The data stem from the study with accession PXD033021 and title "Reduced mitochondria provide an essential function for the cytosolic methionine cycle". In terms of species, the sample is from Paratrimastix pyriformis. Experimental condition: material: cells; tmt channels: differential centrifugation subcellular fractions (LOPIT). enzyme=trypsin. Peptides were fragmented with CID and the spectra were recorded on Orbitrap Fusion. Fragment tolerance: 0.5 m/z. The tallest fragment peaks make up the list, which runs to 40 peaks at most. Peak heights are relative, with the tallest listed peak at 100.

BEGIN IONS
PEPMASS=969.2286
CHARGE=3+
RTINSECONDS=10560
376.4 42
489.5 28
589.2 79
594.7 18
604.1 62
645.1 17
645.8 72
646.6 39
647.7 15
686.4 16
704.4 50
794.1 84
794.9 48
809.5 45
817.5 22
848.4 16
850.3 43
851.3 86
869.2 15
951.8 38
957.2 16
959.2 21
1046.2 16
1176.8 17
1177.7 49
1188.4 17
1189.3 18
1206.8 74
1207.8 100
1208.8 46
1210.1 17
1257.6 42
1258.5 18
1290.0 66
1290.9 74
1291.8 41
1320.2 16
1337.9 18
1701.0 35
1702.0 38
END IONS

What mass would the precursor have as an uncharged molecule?
First m/z − 1.00728, then × 3: 2904.664 Da.

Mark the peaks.
376.4 (y1 +K(tmt)); 489.5 (y2 +L); 704.4 (y5 +GGT); 817.5 (y6 +L); 1206.8 (y9 +PEY); 604.1 (y9++); 848.4 (b6); 1176.8 (b9 +SQI); 794.1 (b13++); 850.3 (b14++ +I); 686.4 (y5-H2O)

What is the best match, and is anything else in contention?
(tmt)-VLFTSASQILPEAIPEYLGGTLK(tmt) [near certain]